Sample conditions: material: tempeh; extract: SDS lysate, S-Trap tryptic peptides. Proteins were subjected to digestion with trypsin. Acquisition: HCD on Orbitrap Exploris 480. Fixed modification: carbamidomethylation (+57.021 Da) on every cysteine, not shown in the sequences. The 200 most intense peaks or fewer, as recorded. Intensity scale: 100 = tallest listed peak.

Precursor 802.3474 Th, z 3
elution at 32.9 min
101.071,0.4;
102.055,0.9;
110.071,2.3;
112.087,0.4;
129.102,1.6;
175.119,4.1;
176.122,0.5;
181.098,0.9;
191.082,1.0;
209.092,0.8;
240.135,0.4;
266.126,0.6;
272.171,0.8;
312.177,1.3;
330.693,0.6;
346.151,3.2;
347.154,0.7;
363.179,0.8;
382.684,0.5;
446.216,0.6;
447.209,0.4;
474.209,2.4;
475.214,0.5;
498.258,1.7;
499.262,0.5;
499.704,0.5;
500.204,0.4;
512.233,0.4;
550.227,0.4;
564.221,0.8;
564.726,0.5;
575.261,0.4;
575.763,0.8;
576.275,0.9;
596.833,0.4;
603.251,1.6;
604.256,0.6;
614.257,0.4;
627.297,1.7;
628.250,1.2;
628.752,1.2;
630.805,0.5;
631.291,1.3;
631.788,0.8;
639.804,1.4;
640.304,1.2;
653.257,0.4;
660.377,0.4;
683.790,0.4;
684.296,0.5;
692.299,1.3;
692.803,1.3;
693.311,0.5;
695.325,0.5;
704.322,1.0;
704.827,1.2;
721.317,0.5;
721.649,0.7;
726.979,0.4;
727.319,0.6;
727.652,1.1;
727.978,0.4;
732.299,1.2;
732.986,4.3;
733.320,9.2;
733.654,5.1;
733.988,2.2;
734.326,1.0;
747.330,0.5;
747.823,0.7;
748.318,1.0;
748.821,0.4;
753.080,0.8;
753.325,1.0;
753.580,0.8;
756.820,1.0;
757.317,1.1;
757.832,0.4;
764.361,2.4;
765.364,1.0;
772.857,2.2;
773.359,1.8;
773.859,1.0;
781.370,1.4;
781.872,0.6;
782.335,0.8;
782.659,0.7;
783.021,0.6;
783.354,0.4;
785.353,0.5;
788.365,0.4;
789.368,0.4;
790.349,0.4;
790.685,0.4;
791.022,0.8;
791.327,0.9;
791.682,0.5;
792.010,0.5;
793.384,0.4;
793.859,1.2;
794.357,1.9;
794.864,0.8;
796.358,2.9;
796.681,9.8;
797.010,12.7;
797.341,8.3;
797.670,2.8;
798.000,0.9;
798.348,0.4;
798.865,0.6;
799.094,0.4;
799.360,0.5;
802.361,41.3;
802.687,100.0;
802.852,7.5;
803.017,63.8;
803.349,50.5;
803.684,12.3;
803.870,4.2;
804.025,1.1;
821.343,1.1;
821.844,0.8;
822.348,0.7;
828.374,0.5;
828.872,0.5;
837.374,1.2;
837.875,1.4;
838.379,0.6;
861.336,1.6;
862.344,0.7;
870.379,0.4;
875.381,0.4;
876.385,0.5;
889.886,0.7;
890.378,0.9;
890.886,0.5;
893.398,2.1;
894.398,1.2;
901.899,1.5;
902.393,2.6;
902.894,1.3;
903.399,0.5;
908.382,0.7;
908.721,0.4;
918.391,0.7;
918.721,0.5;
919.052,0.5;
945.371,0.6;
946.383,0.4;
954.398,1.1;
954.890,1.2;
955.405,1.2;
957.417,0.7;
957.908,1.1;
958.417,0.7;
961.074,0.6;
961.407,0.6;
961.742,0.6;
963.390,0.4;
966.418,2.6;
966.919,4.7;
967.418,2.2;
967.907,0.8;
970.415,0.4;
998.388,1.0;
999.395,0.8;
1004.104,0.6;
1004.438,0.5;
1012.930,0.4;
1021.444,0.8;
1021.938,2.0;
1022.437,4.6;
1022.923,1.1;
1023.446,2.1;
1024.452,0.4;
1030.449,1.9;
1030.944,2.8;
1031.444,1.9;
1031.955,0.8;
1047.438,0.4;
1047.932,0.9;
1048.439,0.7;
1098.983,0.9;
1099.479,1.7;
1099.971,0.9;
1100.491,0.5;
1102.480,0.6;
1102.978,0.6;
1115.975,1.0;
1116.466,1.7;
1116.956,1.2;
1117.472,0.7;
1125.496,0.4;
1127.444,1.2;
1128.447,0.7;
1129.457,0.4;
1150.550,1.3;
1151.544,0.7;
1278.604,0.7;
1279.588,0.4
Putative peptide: [-17.0265]-QPHQEEEHEQKEEHEWHR (99%)
PTMs: cyclisation to pyroglutamate on the N-terminus | Molecular formula: C102H141N33O36 | Mass error: -0.6 ppm | Explained intensity: 35% | Bond coverage: 16 of 17 | Order not shown by the fragments: Q1-P2
Fragment annotation: [(175.12, "y(1)"), (312.18, "y(2)"), (498.26, "y(3)"), (627.30, "y(4)"), (764.36, "y(5)"), (382.68, "y(5)^2+"), (893.40, "y(6)"), (447.21, "y(6)^2+"), (1022.44, "y(7)"), (1150.55, "y(8)"), (575.76, "y(8)^2+"), (1278.60, "y(9)"), (639.80, "y(9)^2+"), (704.32, "y(10)^2+"), (772.86, "y(11)^2+"), (837.37, "y(12)^2+"), (901.90, "y(13)^2+"), (966.42, "y(14)^2+"), (1030.45, "y(15)^2+"), (1098.98, "y(16)^2+"), (732.99, "y(16)^3+"), (209.09, "b(2)"), (346.15, "b(3)"), (474.21, "b(4)"), (603.25, "b(5)"), (732.30, "b(6)"), (861.34, "b(7)"), (998.39, "b(8)"), (499.70, "b(8)^2+"), (1127.44, "b(9)"), (564.22, "b(9)^2+"), (628.25, "b(10)^2+"), (692.30, "b(11)^2+"), (756.82, "b(12)^2+"), (821.34, "b(13)^2+"), (889.89, "b(14)^2+"), (954.40, "b(15)^2+"), (1047.44, "b(16)^2+"), (1115.98, "b(17)^2+"), (747.33, "y(5)-NH3"), (875.38, "y(6)-H2O"), (876.39, "y(6)-NH3"), (630.81, "y(9)-H2O^2+"), (631.29, "y(9)-NH3^2+"), (695.33, "y(10)-H2O^2+"), (828.37, "y(12)-H2O^2+"), (957.42, "y(14)-H2O^2+"), (957.91, "y(14)-NH3^2+"), (1021.44, "y(15)-H2O^2+"), (1021.94, "y(15)-NH3^2+"), (191.08, "b(2)-H2O"), (683.79, "b(11)-NH3^2+"), (747.82, "b(12)-H2O^2+"), (748.32, "b(12)-NH3^2+"), (945.37, "b(15)-H2O^2+"), (181.10, "a(2)"), (446.22, "a(4)"), (575.26, "a(5)"), (796.36, "precursor-H2O^3+"), (796.68, "precursor-NH3^3+"), (266.13, "int. HQ"), (363.18, "int. PHQ"), (101.07, "imm. Q"), (102.06, "imm. E"), (110.07, "imm. H"), (112.09, "imm. R-NH3"), (176.12, "y(1) isotope"), (347.15, "b(3) isotope"), (475.21, "b(4) isotope"), (499.26, "y(3) isotope"), (500.20, "b(8)^2+ isotope"), (564.73, "b(9)^2+ isotope"), (604.26, "b(5) isotope"), (628.75, "b(10)^2+ isotope"), (631.79, "y(9)-NH3^2+ isotope"), (640.30, "y(9)^2+ isotope"), (684.30, "b(11)-NH3^2+ isotope"), (692.80, "b(11)^2+ isotope"), (704.83, "y(10)^2+ isotope"), (733.32, "y(16)^3+ isotope"), (733.65, "y(16)^3+ 2nd isotope"), (733.99, "y(16)^3+ 3rd isotope"), (748.82, "b(12)-NH3^2+ isotope"), (757.32, "b(12)^2+ isotope"), (765.36, "y(5) isotope"), (773.36, "y(11)^2+ isotope"), (773.86, "y(11)^2+ 2nd isotope"), (797.01, "precursor-NH3^3+ isotope"), (797.34, "precursor-NH3^3+ 2nd isotope"), (797.67, "precursor-NH3^3+ 3rd isotope"), (821.84, "b(13)^2+ isotope"), (822.35, "b(13)^2+ 2nd isotope"), (828.87, "y(12)-H2O^2+ isotope"), (837.88, "y(12)^2+ isotope"), (838.38, "y(12)^2+ 2nd isotope"), (862.34, "b(7) isotope"), (894.40, "y(6) isotope"), (902.39, "y(13)^2+ isotope"), (902.89, "y(13)^2+ 2nd isotope"), (903.40, "y(13)^2+ 3rd isotope"), (958.42, "y(14)-NH3^2+ isotope"), (966.92, "y(14)^2+ isotope"), (967.42, "y(14)^2+ 2nd isotope"), (999.40, "b(8) isotope"), (1023.45, "y(7) isotope"), (1024.45, "y(7) 2nd isotope"), (1030.94, "y(15)^2+ isotope"), (1031.44, "y(15)^2+ 2nd isotope"), (1047.93, "b(16)^2+ isotope"), (1048.44, "b(16)^2+ 2nd isotope"), (1099.48, "y(16)^2+ isotope"), (1099.97, "y(16)^2+ 2nd isotope"), (1128.45, "b(9) isotope"), (1129.46, "b(9) 2nd isotope"), (1151.54, "y(8) isotope")]